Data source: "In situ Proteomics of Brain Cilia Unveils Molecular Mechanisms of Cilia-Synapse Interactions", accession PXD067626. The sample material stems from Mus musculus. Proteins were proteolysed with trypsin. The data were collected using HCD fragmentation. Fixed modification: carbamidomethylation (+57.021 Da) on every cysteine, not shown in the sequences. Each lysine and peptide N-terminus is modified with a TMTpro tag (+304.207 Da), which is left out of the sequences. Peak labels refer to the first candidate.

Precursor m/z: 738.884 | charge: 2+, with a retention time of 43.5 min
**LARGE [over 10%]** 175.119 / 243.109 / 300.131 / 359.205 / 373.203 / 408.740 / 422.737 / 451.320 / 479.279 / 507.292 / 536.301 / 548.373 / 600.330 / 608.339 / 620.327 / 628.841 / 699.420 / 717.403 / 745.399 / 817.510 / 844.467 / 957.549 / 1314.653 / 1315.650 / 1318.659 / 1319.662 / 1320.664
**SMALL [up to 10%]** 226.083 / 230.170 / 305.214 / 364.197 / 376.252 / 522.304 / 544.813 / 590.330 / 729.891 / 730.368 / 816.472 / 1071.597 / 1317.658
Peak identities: {"b1": 376.252, "b2": 507.292, "b3": 608.339, "b4": 745.399, "b5": 844.467, "b5 2+": 422.737, "b6": 957.549, "b6 2+": 479.279, "b7": 1071.597, "b7 2+": 536.301, "b8 2+": 600.330, "b9 2+": 628.841, "b3-H2O": 590.330, "b9-NH3 2+": 620.327, "a4": 717.403, "a5": 816.472, "parent-NH3 2+": 730.368, "internal NQ": 243.109, "internal NQG": 300.131, "tag ion": 305.214}
Assignment: AMTHVINQGMA
Certainty: confident, 99%
Molecular formula: C56[13C]7H106N16[15N]2O18S2 | Calculated monoisotopic mass: 1475.7549 Da | Intensity explained: 57% | Bond coverage: 9 of 10 | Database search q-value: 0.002 | Peptide ends: one end was not made by the enzyme | Order taken from the database: M10-A11